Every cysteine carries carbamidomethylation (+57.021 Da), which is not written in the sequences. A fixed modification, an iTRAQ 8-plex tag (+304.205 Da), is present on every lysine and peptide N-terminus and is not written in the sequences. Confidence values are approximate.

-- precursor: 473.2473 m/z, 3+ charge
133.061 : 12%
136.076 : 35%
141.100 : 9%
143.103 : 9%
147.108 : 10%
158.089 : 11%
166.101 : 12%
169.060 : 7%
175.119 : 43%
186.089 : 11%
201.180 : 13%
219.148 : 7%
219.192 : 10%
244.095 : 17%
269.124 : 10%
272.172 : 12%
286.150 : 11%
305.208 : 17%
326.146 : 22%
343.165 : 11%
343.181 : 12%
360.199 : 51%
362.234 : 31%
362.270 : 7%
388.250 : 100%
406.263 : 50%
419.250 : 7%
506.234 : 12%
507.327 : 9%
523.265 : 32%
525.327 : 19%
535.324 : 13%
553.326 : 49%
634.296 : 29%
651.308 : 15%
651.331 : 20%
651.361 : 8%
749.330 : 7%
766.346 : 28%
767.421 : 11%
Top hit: TFVDQYGQR 0.99
Modifications: only the fixed ones; Elemental formula: C56[13C]7H96N17[15N]O19; Calculated monoisotopic mass: 1416.7304 Da; Precursor error: -7.3 ppm; Share of listed intensity explained: 56%; Bonds covered: 7 of 8; From protein: Calbindin (CALB1, A0ABI7YP69); Protein positions: 70-78; Taxon: Felis catus; Measured neutral mass: 1416.720 Da; Order not shown by the fragments: G7-Q8
Fragment ions:
360.199 → y3
406.263 → b1
553.326 → b2
175.119 → y1
136.076 → imm(Y)
523.265 → y4
634.296 → y5-17
766.346 → y6
651.331 → y5
525.327 → a2
244.095 → int DQ
535.324 → b2-18
506.234 → y4-17
767.421 → b4
186.089 → int GQ
158.089 → y1-17
286.150 → y2-17
749.330 → y6-17

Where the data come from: Sample from Felis catus. Experimental condition: time: 7 days post-infection. The protein sample was treated with trypsin for digestion. What were the spectra measured on? TripleTOF 5600.